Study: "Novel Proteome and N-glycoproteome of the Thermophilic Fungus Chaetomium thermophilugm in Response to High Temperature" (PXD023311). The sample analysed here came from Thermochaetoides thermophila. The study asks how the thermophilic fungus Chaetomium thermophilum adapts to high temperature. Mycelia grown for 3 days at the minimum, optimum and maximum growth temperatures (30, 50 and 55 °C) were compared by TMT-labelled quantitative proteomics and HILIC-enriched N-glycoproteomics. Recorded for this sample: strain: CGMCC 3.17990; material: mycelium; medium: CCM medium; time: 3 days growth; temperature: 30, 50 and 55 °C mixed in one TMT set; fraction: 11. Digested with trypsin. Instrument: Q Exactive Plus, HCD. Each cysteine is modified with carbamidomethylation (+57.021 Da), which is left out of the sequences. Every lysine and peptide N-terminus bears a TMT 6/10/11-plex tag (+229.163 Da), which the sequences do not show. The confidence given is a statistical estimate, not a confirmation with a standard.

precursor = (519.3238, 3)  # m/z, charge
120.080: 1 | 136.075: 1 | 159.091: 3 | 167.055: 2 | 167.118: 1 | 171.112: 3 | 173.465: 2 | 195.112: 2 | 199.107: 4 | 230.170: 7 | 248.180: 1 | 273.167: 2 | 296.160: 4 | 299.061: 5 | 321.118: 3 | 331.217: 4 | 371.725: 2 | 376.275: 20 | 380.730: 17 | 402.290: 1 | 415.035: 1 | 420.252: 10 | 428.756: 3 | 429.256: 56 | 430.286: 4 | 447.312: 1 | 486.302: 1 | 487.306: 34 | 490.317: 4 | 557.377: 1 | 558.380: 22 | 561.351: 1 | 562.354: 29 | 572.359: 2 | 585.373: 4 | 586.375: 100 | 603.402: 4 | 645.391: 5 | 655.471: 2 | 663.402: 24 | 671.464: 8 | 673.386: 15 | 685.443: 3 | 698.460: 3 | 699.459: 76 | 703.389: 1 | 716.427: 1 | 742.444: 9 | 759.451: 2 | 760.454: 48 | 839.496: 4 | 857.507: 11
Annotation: y1 +K 376.275, y2 +W 562.354, y3 +T 663.402, y4 +P 760.454, y4^2 380.730, y5 +P 857.507, y5^2 429.256, b1 +T 331.217, b2 +V 430.286, b3 +G 487.306, b4 +V 586.375, b5 +L 699.459, y2-17^2 273.167, y3-18 645.391, y4-18 742.444, y4-18^2 371.725, y5-18 839.496, y5-18^2 420.252, a2 402.290, a4 558.380, a5 671.464, internal-PP-28 167.118, internal-PT-28 171.112, internal-PP 195.112, internal-PT 199.107, internal-PPT 296.160, imm(W) 159.091, cleaved tag 230.170
Best hit: TVGVLPPTWK
Reliability: 99%
Elemental formula: C69[13C]8H124N14[15N]2O17; Calculated monoisotopic mass: 1554.9539 Da; Error: -2.8 ppm; Share of listed intensity explained: 89%; Precursor neutral mass: 1554.950 Da